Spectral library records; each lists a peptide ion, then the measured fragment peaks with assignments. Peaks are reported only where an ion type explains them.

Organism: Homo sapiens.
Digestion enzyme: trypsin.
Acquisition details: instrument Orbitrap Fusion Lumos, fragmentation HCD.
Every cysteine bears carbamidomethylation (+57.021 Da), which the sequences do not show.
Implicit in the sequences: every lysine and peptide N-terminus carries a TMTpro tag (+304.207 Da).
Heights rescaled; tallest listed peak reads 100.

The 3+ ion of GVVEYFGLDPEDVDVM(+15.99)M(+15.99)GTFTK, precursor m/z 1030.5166
120.080 13 Imm-F
136.075 13 Imm-Y
199.107 5 internal PE-28
205.064 4 internal M(+15.99)G
215.102 4 internal DV
227.102 12 internal PE
295.077 9 internal M(+15.99)M(+15.99)
305.214 8 cleaved tag
324.119 3 internal DPE-18
342.129 43 internal DPE
362.137 8 internal DVM(+15.99)
362.235 10 b_1
433.207 8 internal FGLD
433.308 7 a_2
441.198 9 internal PEDV
451.319 52 y_1
453.146 4 internal M(+15.99)M(+15.99)GT
457.156 15 internal DPED
461.304 27 b_2
552.367 53 y_2
556.224 36 internal PEDVD
560.372 35 b_3
661.420 4 a_4
689.414 65 b_4
699.435 45 y_3
800.483 18 y_4
824.482 12 a_5
839.493 9 y_5-18
852.477 59 b_5
857.504 45 y_5
871.433 4 y_13-64^2
871.938 5 y_13-64^2 iso1
903.434 6 y_13^2
940.541 17 y_6-64
971.548 7 a_6
999.546 38 b_6
1004.539 17 y_6
1056.567 40 b_7
1087.576 18 y_7-64
1141.655 8 a_8
1151.574 15 y_7
1169.651 37 b_8
1186.646 5 y_8-64
1284.677 100 b_9
1301.671 13 y_9-64
1365.669 8 y_9
1625.800 8 b_12
1839.897 4 b_14
Probability: 99%

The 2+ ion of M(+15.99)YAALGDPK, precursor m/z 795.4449
305.214 8 cleaved tag
451.319 7 y_1
452.249 7 b_1
548.372 100 y_2
551.314 5 b_2-64
615.312 4 b_2
622.351 9 b_3-64
663.398 3 y_3
686.349 6 b_3
693.388 12 b_4-64
720.420 10 y_4
757.386 8 b_4
763.446 66 parent-64^2
806.472 10 b_5-64
833.504 6 y_5
863.493 4 b_6-64
870.470 5 b_5
904.540 7 y_6
927.490 2 b_6
975.578 4 y_7
978.519 52 b_7-64
1042.518 24 b_7
1138.641 4 y_8
Probability: 99%